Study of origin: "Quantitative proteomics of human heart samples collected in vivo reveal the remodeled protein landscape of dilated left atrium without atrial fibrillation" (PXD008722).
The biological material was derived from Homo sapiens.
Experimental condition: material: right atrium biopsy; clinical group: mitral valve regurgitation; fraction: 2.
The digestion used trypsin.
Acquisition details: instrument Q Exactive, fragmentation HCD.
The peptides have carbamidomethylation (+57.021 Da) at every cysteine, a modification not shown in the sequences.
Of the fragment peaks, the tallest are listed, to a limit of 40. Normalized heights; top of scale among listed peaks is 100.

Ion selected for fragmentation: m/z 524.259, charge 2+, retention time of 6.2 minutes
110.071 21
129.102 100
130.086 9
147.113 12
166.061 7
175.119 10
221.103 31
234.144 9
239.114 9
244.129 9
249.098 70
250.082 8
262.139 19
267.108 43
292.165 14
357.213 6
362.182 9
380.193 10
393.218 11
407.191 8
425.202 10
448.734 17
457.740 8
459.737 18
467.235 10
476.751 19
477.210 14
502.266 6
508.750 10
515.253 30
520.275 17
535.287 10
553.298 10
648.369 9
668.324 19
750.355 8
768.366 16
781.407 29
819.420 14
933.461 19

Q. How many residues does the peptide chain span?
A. Residues: 8.

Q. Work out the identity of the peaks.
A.
262.14 y2
425.20 y3
553.30 y4
668.32 y5
781.41 y6
459.74 y7^2
267.11 b2
380.19 b3
457.74 b7^2
244.13 y2-H2O
407.19 y3-H2O
535.29 y4-H2O
249.10 b2-H2O
362.18 b3-H2O
477.21 b4-H2O
768.37 b6-H2O
448.73 b7-H2O^2
239.11 a2
515.25 p-H2O^2
292.17 KY internal
357.21 IDK internal
520.28 IDKY internal
110.07 imm H

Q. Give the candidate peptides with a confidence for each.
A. EHIDKYKN[Deamidated] (very strong, 99%)